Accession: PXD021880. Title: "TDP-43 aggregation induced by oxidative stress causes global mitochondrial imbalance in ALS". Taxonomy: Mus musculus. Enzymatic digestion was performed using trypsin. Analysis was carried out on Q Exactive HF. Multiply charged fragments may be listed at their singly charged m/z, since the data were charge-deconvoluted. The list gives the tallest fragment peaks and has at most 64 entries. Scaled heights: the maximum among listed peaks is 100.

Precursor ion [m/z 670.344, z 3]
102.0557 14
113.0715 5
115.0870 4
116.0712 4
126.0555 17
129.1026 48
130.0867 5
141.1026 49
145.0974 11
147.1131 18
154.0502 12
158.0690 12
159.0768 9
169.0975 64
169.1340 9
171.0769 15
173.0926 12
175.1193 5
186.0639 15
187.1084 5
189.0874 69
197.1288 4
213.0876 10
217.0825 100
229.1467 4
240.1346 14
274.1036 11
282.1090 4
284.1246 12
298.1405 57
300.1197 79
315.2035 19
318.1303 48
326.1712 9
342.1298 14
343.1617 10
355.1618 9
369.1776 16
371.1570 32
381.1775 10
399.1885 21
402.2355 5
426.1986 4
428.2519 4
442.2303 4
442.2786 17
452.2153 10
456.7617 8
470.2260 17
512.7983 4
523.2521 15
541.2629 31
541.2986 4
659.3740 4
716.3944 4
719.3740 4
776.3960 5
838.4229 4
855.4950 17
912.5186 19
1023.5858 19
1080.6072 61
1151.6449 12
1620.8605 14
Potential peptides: {"SETAPAETAAPAPVEK[+57.0215]SPAK": "45%", "SETAPAETAAPAPVE[+57.0215]KSPAK": "25%"}
These differ only in where the modification sits.
Peaks accounted for (first sequence): b2 at 217.0825 | b3-H2O at 300.1197 | a2 at 189.0874 | internal-AP at 169.0975 | y10 at 1080.6072 | internal-PAE at 298.1405 | internal-AP-CO at 141.1026 | y1-H2O at 129.1026 | b3 at 318.1303 | b4-H2O at 371.1570 | internal-PAETAA at 541.2629 | internal-ETAP at 399.1885 | y3 at 315.2035 | y8 at 912.5186 | y1 at 147.1131 | internal-PAETA at 470.2260 | internal-APAE at 369.1776 | y16 at 1620.8605 | immonium E at 102.0557 | internal-APA at 240.1346 | y11 at 1151.6449 | internal-TA at 173.0926 | internal-TA-CO at 145.0974 | internal-PV-CO at 169.1340 | internal-PVE at 326.1712 | y8++ at 456.7617 | y1-NH3 at 130.0867 | y4 at 402.2355 | y6 at 716.3944 | internal-PV at 197.1288